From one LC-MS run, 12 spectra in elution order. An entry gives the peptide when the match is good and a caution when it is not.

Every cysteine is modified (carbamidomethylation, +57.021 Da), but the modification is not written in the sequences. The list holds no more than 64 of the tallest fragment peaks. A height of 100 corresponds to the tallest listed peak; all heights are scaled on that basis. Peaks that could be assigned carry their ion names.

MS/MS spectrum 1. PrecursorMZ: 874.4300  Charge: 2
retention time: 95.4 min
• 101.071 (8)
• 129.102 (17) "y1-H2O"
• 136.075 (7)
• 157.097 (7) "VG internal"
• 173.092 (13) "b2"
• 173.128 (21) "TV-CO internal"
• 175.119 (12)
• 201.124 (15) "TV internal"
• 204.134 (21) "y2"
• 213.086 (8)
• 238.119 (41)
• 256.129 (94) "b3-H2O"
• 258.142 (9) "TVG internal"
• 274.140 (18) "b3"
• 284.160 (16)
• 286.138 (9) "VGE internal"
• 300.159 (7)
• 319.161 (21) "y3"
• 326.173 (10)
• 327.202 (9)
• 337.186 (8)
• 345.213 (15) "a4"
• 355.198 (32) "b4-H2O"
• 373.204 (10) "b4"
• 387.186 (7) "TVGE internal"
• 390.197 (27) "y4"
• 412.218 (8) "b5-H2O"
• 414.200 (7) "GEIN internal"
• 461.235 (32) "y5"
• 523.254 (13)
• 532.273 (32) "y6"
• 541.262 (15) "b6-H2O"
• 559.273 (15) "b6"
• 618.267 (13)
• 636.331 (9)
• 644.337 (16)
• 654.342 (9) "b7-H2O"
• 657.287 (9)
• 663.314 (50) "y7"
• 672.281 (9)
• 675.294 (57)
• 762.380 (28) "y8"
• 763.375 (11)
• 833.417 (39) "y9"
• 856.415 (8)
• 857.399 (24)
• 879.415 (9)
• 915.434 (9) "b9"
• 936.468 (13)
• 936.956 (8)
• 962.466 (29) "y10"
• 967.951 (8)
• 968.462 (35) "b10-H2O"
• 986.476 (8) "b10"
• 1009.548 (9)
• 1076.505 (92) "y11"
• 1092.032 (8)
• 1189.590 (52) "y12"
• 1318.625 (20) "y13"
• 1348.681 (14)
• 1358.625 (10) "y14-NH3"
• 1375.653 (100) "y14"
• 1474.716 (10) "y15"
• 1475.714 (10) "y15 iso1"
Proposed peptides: {"ATTVGEINEAVMAAAN[+0.9840]GK": 0.99}
Modified residues: deamidation on N16; Elemental formula: C72H122N20O28S; Precursor mass error: -0.2 ppm; Share of listed intensity explained: 72%; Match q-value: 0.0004

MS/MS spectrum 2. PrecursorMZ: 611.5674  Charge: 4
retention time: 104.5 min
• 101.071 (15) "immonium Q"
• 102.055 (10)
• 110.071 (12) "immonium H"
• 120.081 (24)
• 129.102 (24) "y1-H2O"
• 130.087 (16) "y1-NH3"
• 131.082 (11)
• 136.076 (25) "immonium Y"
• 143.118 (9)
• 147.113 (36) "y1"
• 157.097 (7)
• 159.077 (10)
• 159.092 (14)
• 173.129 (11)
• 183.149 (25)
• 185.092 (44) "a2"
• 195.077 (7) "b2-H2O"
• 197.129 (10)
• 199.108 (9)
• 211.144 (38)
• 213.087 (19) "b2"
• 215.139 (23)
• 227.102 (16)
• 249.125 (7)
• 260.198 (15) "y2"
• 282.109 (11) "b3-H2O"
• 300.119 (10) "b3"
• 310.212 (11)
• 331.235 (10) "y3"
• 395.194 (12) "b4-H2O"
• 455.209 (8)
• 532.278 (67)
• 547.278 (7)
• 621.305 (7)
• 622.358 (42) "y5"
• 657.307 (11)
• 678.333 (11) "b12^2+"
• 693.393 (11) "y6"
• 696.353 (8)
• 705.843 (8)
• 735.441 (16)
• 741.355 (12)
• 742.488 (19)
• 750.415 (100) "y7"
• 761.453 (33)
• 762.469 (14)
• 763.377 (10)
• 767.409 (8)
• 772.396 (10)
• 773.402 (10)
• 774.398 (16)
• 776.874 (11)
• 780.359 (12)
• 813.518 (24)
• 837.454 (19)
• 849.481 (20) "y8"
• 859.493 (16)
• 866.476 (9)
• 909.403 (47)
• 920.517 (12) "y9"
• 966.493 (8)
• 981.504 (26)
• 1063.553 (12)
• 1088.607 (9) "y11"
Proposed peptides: {"DPSINVIHTINEPAAVGAYQALK with a sodium ion in place of a proton (+21.982 Da) (unlocalised)": 0.90}

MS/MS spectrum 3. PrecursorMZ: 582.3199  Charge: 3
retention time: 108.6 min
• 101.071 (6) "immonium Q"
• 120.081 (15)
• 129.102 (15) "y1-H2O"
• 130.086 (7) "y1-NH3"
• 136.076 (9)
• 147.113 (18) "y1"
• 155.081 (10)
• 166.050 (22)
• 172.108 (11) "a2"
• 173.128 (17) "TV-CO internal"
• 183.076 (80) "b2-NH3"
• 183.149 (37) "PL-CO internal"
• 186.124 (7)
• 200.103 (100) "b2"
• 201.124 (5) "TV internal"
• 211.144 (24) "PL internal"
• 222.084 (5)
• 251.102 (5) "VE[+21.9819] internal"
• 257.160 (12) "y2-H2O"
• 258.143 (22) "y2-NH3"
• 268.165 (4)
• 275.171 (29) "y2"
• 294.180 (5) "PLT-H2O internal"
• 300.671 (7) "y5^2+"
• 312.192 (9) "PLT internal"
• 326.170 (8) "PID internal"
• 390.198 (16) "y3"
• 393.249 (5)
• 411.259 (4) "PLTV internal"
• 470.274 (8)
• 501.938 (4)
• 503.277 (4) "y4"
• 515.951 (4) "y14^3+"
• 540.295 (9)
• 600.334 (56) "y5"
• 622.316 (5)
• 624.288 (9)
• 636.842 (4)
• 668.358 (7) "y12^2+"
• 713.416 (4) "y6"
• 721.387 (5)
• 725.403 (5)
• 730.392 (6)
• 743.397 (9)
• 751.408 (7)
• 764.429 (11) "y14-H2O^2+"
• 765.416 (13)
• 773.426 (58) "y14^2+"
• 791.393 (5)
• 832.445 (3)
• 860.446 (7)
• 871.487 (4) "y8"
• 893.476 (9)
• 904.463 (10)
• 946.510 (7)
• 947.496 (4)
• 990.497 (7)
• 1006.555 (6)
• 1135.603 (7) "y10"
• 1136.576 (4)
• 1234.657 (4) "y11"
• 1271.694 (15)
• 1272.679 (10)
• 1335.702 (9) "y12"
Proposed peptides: {"AQPLTVELGTLPIDQK + a sodium ion in place of a proton (+21.982 Da) (site open)": 0.90}

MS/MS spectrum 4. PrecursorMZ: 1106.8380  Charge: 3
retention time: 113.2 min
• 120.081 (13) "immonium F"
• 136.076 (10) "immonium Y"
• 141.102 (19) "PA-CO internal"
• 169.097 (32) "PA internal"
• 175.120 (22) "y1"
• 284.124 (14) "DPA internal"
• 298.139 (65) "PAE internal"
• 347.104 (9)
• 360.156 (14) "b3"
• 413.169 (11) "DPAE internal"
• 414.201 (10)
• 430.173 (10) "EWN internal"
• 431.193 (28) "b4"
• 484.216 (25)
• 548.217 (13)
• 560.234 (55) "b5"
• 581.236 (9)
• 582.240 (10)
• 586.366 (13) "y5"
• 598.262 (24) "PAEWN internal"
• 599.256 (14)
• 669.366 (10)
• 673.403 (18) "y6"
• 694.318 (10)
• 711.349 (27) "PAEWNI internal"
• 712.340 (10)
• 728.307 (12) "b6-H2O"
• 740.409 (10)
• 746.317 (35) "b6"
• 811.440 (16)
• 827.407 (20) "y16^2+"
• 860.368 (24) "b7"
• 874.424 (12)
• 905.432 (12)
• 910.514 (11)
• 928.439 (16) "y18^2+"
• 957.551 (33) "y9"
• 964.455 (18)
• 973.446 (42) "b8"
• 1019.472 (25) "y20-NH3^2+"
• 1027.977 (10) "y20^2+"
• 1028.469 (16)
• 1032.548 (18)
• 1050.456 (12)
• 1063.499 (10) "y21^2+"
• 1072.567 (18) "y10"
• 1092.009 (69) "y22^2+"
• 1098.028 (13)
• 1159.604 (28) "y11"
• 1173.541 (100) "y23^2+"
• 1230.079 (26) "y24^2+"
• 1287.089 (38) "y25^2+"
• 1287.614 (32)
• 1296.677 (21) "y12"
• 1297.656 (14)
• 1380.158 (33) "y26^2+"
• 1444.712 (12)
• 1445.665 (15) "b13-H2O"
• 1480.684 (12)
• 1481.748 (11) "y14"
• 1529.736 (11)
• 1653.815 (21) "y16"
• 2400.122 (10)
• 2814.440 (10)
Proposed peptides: {"FDPAEWNIYGAQASDGDNAHSDGNLSGQLLR": 0.55, "FDPAEWNIYGAQASDGDNAHSDGNLTGQLVR": 0.45}
Different peptides fit this precursor.

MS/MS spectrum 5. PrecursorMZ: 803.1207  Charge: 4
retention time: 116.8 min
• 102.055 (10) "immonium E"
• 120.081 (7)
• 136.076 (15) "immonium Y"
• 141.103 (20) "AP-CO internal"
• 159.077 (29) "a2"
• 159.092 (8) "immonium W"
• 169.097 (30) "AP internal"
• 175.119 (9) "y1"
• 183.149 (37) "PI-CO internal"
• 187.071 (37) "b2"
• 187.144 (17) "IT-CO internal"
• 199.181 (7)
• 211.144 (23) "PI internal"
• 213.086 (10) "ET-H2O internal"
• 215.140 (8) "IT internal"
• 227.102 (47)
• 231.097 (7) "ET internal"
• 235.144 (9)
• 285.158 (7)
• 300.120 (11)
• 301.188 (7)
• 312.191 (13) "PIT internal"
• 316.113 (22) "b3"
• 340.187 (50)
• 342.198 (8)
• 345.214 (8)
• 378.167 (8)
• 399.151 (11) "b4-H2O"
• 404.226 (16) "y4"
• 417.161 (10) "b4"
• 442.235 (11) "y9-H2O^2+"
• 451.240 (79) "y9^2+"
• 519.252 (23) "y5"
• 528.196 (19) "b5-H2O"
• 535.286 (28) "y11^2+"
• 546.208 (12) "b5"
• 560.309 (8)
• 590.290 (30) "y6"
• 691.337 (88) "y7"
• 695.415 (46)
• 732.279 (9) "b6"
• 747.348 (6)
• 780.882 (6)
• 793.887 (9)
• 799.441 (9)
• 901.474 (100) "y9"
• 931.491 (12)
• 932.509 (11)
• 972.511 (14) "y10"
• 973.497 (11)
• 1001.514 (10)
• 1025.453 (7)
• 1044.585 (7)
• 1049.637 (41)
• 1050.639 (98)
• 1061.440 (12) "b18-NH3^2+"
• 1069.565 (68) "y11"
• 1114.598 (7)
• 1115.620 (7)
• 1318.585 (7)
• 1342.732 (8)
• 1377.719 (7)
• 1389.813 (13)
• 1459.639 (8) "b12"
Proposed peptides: {"DAETEWAEEELRQYSETAPAPITADASAR via the M+2 peak": 0.65, "DAETEWAEEELRQ[+0.9840]YSETAPAPITADASAR via the M+1 peak": 0.35}
Either deamidation, or the instrument picked a heavier isotope.

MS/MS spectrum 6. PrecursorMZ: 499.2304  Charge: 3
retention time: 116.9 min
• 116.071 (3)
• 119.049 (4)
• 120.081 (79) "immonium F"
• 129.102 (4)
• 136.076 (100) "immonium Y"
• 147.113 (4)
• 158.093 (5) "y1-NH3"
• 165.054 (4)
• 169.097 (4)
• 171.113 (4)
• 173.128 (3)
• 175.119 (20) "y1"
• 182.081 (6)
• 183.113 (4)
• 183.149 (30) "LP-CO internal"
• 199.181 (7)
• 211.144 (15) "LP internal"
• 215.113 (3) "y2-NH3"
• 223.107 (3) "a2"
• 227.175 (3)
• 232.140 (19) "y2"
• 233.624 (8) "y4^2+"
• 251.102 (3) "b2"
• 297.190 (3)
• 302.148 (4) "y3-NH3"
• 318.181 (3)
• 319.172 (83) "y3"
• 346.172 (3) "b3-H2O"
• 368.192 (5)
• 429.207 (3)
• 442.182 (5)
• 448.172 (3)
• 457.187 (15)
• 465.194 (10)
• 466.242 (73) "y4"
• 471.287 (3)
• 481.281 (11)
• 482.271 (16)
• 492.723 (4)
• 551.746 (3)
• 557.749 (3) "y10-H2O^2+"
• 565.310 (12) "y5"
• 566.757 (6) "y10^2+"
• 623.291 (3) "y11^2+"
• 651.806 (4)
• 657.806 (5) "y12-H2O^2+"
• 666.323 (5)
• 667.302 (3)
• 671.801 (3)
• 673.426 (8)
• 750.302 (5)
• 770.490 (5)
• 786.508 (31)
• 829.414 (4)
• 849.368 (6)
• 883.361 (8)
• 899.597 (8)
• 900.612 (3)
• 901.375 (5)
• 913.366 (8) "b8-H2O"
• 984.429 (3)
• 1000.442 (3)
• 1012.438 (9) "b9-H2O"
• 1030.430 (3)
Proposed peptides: {"YSLPFSPDVFSGR + an aluminium ion in place of three protons (+23.958 Da) (site open)": 0.90}

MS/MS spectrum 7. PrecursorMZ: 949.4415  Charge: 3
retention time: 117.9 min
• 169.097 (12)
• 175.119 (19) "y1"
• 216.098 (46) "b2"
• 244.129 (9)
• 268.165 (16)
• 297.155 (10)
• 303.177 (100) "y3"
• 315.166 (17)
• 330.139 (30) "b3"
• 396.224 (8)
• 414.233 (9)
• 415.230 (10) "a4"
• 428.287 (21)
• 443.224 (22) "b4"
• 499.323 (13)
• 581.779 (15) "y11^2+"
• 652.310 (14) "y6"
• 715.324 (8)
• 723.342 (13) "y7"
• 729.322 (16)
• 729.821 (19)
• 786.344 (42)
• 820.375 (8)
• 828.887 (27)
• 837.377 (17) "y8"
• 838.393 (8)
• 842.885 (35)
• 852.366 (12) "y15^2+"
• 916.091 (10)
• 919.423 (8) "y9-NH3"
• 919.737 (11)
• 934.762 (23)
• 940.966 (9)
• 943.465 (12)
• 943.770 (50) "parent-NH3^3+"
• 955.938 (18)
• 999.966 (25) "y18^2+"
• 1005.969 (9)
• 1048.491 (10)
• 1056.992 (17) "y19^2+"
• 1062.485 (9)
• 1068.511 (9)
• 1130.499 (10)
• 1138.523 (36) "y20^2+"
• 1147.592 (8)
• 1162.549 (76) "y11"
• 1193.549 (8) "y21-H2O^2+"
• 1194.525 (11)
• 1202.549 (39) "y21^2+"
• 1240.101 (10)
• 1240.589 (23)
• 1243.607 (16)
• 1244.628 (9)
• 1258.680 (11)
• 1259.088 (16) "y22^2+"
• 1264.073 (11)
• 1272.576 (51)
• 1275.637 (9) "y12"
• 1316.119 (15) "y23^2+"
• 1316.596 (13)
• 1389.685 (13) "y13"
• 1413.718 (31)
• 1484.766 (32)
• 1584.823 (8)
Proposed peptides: {"TNNLQYNPVVFENLPEVNAAYDAGR with a calcium ion in place of two protons (+37.947 Da) (unlocalised)": 0.90}

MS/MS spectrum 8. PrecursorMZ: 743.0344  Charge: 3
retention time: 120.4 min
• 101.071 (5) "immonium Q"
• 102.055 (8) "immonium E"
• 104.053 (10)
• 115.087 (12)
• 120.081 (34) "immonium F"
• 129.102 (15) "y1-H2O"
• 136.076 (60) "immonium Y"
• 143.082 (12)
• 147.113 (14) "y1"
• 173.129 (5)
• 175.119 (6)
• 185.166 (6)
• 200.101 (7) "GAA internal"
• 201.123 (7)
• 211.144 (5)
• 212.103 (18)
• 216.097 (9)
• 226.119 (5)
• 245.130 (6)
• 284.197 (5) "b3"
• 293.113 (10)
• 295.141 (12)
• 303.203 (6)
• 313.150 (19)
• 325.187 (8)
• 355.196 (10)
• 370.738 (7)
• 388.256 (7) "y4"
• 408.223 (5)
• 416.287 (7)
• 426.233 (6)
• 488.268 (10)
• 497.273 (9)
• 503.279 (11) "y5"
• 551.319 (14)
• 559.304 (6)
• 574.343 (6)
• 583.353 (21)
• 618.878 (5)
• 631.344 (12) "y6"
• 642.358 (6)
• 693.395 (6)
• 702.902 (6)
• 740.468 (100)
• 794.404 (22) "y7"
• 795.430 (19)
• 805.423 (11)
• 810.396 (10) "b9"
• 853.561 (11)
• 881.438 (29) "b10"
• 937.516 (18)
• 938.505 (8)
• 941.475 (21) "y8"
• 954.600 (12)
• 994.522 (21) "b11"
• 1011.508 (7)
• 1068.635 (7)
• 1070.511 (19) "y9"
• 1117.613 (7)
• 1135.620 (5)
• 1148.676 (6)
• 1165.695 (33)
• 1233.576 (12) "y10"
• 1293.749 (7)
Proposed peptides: {"IGIADPDGAALYEFYQN[+0.9840]GALK": 0.98}
Modified residues: deamidation on N17; Elemental formula: C102H151N23O33; Precursor mass error: -1.4 ppm; Share of listed intensity explained: 37%; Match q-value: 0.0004

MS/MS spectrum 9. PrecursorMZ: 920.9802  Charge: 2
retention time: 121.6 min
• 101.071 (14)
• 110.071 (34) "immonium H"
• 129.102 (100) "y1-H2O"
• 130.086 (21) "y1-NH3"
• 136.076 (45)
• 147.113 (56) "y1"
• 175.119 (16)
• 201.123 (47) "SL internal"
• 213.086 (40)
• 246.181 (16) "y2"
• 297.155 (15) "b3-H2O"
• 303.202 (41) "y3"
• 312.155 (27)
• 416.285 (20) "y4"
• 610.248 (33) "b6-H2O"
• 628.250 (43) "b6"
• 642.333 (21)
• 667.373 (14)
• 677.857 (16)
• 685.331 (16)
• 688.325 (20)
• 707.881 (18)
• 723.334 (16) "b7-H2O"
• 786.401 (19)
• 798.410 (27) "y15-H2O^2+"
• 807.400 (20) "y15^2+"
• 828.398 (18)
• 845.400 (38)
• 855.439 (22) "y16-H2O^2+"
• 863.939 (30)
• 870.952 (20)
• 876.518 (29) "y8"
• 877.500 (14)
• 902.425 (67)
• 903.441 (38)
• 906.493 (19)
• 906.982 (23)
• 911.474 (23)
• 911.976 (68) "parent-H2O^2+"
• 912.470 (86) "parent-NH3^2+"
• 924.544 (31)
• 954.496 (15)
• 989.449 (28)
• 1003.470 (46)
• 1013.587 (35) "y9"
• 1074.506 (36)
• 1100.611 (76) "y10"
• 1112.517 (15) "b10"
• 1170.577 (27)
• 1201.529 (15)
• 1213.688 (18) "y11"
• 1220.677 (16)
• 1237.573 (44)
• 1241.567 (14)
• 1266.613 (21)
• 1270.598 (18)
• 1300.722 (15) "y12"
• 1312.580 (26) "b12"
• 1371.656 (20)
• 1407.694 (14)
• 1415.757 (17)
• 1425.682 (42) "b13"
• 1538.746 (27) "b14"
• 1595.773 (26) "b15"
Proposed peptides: {"INSEN[-17.0265]SLSHFEALLGVK": 0.65, "none of these": 0.35}

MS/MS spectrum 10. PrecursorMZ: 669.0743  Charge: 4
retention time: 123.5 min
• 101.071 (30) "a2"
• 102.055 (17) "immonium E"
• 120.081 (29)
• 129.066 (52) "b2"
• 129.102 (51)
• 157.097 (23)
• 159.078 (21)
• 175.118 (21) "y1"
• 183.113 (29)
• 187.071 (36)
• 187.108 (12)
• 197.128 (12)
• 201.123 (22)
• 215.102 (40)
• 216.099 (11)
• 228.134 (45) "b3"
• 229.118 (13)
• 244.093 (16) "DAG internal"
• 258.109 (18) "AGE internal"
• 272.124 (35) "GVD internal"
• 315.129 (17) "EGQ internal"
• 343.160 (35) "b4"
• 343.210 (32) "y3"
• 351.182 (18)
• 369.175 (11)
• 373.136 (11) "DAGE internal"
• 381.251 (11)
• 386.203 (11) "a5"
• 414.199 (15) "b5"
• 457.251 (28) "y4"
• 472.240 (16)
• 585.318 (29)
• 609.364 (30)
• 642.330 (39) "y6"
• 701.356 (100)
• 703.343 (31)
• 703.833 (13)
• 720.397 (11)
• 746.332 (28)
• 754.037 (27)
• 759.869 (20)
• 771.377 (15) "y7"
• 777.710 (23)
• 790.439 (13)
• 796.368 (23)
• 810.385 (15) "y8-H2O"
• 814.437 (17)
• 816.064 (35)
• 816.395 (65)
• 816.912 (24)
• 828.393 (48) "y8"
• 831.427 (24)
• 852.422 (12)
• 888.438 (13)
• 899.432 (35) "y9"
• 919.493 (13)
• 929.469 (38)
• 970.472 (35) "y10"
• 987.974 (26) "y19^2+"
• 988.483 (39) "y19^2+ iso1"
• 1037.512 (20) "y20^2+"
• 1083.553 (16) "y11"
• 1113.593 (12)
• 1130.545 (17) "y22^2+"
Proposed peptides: {"AGVDAGEVDEVILGQVLAAGEGQNPAR with a calcium ion in place of two protons (+37.947 Da); the site is not settled": 0.90}

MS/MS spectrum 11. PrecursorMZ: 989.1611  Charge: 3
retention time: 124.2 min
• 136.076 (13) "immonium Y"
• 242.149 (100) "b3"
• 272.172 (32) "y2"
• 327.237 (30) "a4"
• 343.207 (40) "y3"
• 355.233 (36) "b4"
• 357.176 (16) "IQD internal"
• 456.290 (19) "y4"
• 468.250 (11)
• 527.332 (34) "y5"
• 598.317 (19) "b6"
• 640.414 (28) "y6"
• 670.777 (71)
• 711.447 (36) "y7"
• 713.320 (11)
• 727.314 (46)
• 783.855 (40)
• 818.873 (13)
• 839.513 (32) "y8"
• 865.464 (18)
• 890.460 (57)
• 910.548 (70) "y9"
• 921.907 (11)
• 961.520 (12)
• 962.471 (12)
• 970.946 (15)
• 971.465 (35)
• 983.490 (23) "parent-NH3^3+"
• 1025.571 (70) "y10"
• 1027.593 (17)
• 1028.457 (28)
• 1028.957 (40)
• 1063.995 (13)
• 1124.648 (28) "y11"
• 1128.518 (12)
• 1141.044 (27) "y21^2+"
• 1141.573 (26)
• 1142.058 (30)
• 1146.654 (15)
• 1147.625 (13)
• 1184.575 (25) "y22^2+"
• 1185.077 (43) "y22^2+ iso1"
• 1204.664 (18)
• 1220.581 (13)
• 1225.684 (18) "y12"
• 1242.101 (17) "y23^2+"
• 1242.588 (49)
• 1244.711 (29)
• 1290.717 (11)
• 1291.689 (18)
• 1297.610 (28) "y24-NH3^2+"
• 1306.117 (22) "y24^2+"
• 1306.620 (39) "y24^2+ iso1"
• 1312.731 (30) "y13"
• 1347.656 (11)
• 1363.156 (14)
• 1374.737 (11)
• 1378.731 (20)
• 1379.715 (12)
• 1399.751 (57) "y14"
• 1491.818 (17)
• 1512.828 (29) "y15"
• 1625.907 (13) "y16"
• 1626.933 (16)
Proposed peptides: {"AGLIQDSPNYQDIISSTVDAQALALAPR, carrying a potassium ion in place of a proton (+37.956 Da) at an undetermined site": 0.90}

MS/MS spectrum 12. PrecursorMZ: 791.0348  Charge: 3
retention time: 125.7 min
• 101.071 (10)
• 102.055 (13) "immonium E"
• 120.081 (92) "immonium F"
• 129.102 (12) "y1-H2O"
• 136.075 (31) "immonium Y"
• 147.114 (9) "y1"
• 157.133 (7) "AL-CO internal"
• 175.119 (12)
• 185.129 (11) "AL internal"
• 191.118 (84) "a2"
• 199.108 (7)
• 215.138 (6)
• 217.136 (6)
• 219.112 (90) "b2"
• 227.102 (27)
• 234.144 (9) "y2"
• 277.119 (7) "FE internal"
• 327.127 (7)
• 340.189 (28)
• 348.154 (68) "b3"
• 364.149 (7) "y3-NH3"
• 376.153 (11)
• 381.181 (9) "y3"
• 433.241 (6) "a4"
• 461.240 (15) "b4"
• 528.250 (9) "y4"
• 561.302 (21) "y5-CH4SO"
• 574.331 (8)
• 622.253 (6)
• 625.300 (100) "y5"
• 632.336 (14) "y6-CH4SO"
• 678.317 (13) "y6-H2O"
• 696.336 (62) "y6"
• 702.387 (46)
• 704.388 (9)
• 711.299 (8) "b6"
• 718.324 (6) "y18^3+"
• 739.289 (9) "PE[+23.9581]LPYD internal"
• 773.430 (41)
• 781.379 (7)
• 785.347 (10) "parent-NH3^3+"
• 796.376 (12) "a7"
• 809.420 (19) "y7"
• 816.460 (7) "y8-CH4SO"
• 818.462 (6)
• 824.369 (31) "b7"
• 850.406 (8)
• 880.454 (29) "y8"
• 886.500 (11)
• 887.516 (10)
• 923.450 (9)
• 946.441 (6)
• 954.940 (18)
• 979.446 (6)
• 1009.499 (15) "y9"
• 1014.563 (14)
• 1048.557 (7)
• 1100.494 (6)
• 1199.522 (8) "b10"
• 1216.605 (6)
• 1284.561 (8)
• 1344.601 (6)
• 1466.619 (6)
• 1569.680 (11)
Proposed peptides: {"AFELPELPYDYEALAPFM[+15.9949]SK plus an aluminium ion in place of three protons (+23.958 Da), site not determined": 0.90}

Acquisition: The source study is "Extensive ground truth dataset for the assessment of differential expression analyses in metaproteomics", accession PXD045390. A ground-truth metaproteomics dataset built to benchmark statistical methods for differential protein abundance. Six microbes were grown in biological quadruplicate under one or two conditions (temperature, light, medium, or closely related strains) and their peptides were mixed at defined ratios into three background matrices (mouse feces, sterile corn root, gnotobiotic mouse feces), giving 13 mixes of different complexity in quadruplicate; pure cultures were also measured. Digestion of the proteins employed trypsin. Instrument: Orbitrap Exploris 480, HCD.